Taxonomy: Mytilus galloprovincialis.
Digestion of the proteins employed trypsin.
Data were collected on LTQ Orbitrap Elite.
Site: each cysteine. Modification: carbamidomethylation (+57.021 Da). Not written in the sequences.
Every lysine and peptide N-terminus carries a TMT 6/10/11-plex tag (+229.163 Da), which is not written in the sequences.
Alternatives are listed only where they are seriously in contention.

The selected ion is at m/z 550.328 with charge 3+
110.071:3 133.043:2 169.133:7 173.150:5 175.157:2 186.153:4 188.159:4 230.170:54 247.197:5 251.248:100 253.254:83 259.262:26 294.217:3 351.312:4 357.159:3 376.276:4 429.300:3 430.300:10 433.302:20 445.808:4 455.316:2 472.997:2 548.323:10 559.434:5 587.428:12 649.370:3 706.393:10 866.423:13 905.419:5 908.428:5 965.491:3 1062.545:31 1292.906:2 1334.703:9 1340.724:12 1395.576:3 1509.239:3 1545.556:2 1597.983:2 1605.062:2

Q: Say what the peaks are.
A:
  376.28 y1
  433.30 y2
  548.32 y3
  649.37 y4
  706.39 y5
  866.42 y6
  965.49 y7
  1062.55 y8
  587.43 b1
  294.22 b1^2
  559.43 a1
  357.16 int PVC
  133.04 C(cam) immonium
  230.17 cleaved tag

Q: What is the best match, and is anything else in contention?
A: KPVCGTDGK (secure, 99%)

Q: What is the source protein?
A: Agrin (MGAL_10B025405, A0A8B6BVN2), residues 306 to 314.

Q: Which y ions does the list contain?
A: y1, y2, y3, y4, y5, y6, y7 and y8.